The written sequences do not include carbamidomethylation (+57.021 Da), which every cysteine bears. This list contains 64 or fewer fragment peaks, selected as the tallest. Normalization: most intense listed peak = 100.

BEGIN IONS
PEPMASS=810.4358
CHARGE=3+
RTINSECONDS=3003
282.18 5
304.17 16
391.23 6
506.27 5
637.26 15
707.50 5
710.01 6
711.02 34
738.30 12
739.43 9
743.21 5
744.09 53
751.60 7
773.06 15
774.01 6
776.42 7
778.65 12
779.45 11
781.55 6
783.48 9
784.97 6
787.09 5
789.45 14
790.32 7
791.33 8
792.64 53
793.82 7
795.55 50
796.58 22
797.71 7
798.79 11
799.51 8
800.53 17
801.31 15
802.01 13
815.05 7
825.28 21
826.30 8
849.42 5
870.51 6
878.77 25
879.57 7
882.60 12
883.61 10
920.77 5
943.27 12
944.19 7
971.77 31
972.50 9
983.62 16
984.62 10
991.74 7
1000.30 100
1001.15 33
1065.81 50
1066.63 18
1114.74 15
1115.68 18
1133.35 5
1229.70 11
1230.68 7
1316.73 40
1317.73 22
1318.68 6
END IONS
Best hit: ISVMGGEQAANVLATITKDQRAR (99%)
PTMs: none
Elemental formula: C101H177N33O34S
Theoretical neutral mass: 2428.2856 Da
Precursor mass error: -0.0 ppm
Bond coverage: 8 of 22
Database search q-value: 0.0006
Peaks accounted for: y19^2 at 1000.30 | y20^2 at 1065.81 | y20^3 at 711.02 | y18^2 at 971.77 | y16^2 at 878.77 | y11^2 at 637.26 | y22^3 at 773.06 | b16^2 at 778.65 | y17^2 at 943.27 | b3-H2O at 282.18

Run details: Species listed for the study: Homo sapiens and Mus musculus. Sample conditions: treatment: ITGAV immunoprecipitation; extract: anti-ITGAV pull-down with streptavidin magnetic beads. Peptides were generated by digestion with trypsin. Fragment spectra were generated by CID and measured on Orbitrap Fusion Lumos. Expect fragment mass errors of up to 0.5 m/z.